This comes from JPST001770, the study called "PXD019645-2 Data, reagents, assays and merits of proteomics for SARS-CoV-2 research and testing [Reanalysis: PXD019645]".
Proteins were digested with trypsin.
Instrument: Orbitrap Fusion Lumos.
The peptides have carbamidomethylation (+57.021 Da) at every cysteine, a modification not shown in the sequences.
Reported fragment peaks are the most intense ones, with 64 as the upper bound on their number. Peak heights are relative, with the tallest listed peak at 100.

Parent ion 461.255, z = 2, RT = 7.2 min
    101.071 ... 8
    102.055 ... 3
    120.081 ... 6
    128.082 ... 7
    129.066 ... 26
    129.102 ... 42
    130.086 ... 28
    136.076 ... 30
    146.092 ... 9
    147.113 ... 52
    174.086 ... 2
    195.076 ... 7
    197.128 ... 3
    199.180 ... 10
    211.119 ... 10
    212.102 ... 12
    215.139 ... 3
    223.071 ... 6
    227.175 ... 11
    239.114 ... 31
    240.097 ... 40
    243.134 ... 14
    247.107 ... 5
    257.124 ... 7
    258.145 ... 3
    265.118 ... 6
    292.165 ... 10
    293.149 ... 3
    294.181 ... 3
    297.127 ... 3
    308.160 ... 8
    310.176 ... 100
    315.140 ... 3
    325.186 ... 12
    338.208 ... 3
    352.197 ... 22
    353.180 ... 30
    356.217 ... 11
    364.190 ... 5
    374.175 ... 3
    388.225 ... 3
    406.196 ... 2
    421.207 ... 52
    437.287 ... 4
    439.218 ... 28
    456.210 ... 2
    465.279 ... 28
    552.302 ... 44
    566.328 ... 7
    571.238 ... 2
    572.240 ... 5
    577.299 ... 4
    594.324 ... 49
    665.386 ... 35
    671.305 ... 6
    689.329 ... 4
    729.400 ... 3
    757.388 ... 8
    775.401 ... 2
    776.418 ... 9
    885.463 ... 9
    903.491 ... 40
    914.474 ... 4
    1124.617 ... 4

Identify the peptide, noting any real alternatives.
QQLLEYK
Confidence: 0.99

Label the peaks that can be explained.
  147.113 y1
  310.176 y2
  439.218 y3
  552.302 y4
  665.386 y5
  257.124 b2
  775.401 b6
  129.102 y1-H2O
  130.086 y1-NH3
  292.165 y2-H2O
  293.149 y2-NH3
  421.207 y3-H2O
  776.418 y6-NH3
  239.114 b2-H2O
  240.097 b2-NH3
  352.197 b3-H2O
  353.180 b3-NH3
  465.279 b4-H2O
  594.324 b5-H2O
  757.388 b6-H2O
  101.071 a1
  199.180 internal LL-CO
  215.139 internal LE-CO
  227.175 internal LL
  243.134 internal LE
  338.208 internal LLE-H2O
  356.217 internal LLE
  406.196 internal LEY
  102.055 Imm-E
  136.076 Imm-Y

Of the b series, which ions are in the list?
b2 and b6.